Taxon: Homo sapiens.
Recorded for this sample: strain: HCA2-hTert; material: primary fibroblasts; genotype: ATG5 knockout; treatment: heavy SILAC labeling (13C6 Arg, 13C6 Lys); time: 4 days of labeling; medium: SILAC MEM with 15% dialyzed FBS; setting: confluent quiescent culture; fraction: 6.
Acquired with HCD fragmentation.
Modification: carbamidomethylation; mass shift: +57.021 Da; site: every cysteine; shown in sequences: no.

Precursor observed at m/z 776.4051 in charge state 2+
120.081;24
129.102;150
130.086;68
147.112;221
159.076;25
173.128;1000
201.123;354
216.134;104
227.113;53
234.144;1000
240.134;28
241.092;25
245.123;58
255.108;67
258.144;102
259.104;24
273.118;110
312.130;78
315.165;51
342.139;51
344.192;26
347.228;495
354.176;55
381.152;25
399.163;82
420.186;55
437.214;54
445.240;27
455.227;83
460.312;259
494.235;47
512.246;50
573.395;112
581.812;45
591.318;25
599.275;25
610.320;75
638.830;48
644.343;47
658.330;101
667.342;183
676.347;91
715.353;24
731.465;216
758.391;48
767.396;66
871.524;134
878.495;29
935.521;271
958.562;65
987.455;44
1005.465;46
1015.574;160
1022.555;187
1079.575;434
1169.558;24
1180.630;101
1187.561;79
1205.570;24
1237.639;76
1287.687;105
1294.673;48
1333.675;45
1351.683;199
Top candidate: SLGGGTGSGM(ox)GTLLLSK
Conf.: tentative, 50%
Competing matches: SLGGGTGSGM(ox)GTLLISK, tentative, 50%
Precursor neutral mass: 1550.796 Da
Annotation (top candidate): 129.102 is y(1)-18 | 130.086 is y(1)-17 | 147.112 is y(1) | 159.076 is internal GT | 173.128 is a(2) | 201.123 is b(2) | 216.134 is y(2)-18 | 234.144 is y(2) | 240.134 is b(3)-18 | 258.144 is b(3) | 273.118 is internal GGGT | 315.165 is b(4) | 347.228 is y(3) | 354.176 is b(5)-18 | 455.227 is b(6)-18 | 460.312 is y(4) | 512.246 is b(7)-18 | 573.395 is y(5) | 581.812 is y(12)-18(2+) | 599.275 is b(8)-18 | 610.320 is y(13)-18(2+) | 638.830 is y(14)-18(2+) | 644.343 is y(15)-64(2+) | 667.342 is y(15)-18(2+) | 676.347 is y(15)(2+) | 731.465 is y(7) | 767.396 is precursor-18(2+) | 871.524 is y(9)-64 | 878.495 is y(8) | 935.521 is y(9) | 1015.574 is y(11)-64 | 1022.555 is y(10) | 1079.575 is y(11) | 1180.630 is y(12) | 1187.561 is b(14)-18 | 1205.570 is b(14) | 1237.639 is y(13) | 1287.687 is y(15)-64 | 1294.673 is y(14) | 1333.675 is y(15)-18 | 1351.683 is y(15)